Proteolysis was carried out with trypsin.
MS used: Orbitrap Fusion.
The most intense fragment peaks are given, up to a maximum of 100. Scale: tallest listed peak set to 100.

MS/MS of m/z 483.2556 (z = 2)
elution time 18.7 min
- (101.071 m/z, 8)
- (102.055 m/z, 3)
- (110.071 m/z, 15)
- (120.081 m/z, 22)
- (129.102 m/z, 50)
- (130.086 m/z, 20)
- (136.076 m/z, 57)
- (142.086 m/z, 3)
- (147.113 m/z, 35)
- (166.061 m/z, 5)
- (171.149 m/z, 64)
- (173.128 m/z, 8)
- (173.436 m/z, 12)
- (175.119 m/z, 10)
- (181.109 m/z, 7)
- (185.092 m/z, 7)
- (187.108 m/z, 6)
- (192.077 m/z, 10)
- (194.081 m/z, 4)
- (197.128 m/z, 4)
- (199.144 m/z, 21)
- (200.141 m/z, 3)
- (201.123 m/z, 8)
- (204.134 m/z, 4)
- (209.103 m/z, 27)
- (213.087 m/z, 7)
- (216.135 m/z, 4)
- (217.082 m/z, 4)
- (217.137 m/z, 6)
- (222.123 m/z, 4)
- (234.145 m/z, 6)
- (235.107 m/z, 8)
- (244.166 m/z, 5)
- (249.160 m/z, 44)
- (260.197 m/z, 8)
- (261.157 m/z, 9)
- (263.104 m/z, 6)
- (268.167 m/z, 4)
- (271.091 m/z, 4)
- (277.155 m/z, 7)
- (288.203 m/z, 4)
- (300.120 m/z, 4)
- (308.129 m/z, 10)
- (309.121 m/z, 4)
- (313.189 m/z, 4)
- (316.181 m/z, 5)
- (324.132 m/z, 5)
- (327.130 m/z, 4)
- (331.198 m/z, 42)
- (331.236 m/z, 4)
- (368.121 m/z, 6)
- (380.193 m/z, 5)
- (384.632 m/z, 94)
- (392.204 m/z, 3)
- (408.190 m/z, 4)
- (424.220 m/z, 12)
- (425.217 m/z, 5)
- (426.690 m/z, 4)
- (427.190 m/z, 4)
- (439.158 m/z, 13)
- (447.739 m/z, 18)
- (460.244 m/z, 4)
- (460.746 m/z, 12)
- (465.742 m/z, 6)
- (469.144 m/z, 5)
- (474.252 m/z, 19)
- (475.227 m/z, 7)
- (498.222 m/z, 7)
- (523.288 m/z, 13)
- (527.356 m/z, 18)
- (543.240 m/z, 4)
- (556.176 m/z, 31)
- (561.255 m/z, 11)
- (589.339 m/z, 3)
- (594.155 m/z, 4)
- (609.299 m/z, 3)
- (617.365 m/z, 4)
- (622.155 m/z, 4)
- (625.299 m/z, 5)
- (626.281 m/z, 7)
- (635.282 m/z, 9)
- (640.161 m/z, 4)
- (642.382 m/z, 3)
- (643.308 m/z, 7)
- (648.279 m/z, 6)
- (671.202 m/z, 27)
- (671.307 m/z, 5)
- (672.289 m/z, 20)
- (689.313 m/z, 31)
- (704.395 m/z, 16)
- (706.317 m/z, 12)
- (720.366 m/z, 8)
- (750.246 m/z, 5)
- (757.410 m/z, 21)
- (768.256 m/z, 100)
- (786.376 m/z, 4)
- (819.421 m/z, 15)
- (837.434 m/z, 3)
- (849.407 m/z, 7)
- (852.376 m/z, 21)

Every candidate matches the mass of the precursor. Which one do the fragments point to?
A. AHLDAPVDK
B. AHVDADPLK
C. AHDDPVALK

The answer is AHDDPVALK, option C.

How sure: 0.99
Fragment assignments:
110.071 → imm. H
129.102 → y1-H2O
130.086 → y1-NH3
147.113 → y1
181.109 → a2
209.103 → b2
260.197 → y2
324.132 → b3
331.236 → y3
439.158 → b4
447.739 → y8^2
474.252 → parent-H2O^2
527.356 → y5
635.282 → b6
642.382 → y6
706.317 → b7
757.410 → y7